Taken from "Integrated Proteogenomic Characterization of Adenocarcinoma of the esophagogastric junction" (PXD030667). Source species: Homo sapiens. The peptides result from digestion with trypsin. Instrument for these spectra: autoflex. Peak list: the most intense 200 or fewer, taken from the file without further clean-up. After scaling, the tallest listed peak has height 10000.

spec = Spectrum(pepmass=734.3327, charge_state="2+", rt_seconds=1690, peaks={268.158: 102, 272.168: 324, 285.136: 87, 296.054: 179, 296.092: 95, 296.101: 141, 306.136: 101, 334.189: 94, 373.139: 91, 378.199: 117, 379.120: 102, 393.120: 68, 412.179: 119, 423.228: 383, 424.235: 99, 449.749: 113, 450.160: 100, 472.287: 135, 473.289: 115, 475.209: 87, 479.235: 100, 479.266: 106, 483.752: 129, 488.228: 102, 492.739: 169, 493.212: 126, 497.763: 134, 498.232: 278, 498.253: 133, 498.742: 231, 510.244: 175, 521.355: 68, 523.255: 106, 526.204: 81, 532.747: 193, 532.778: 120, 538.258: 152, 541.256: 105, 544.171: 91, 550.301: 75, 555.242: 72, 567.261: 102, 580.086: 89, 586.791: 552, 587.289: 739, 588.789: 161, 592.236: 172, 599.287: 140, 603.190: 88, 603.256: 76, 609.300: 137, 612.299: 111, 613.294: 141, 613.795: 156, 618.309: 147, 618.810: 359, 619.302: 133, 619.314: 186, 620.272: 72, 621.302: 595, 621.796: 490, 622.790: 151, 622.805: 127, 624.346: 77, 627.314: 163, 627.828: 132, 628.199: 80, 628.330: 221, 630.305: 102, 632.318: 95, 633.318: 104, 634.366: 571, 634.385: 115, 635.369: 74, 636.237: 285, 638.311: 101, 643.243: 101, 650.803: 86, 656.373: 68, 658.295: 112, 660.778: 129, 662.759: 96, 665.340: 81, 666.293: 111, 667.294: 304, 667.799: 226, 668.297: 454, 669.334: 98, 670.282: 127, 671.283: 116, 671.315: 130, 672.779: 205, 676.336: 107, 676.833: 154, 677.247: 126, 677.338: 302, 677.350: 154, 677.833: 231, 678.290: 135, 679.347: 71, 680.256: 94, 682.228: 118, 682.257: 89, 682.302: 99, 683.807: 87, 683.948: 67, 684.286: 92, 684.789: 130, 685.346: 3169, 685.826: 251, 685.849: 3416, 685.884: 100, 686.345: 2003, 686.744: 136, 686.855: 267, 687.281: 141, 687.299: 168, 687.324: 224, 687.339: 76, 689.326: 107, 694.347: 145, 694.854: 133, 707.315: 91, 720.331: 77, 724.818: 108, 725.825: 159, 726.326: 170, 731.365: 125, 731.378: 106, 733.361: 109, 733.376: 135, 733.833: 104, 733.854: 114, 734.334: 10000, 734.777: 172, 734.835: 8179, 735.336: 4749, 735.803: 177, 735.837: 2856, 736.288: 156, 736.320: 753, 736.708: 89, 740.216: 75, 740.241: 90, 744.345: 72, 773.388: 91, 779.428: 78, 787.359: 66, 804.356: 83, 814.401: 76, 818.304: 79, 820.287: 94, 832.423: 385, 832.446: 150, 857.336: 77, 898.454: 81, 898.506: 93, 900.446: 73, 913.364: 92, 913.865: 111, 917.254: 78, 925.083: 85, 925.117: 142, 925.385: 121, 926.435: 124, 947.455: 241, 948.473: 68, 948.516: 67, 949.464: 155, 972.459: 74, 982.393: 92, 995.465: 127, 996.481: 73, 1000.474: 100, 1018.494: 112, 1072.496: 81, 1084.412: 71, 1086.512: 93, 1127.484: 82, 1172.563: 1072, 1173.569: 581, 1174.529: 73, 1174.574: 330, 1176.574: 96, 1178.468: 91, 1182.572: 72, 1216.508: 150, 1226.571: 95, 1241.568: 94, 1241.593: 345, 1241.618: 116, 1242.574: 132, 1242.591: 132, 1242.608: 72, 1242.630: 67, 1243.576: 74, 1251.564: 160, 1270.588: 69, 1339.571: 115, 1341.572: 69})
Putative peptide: KS[+79.9663]PGADVTC[+57.0215]SLPR (confidence 99%)
Molecular formula: C57H99N18O23PS | Precursor mass error: -5.5 ppm | Species: Homo sapiens
Ion assignments:
734.334: precursor(2+)
734.835: precursor(2+) 13C
735.336: precursor(2+) 13C2
685.849: precursor-H3PO4(2+) 13C
685.346: precursor-H3PO4(2+)
735.837: precursor(2+) 13C3
686.345: precursor-H3PO4(2+) 13C2
1172.563: y11
587.289: y11(2+) 13C
621.302: y12-H3PO4(2+)
1173.569: y11 13C
586.791: y11(2+)
832.423: y7
423.228: b5-H3PO4
1241.593: y12-H3PO4
1174.574: y11 13C2
272.168: y2
636.237: b6
947.455: y8
726.326: precursor-NH3(2+) 13C
725.825: precursor-NH3(2+)
538.258: y10(2+)
296.101: b2
472.287: y4
1242.591: y12-H3PO4 13C
670.282: y12(2+)
493.212: b10-H3PO4(2+)
1339.571: y12
1018.494: y9
541.256: internal PGADVT
1000.474: y9-H2O
424.235: b5-H3PO4 13C
632.318: y5
1178.468: b11-H2O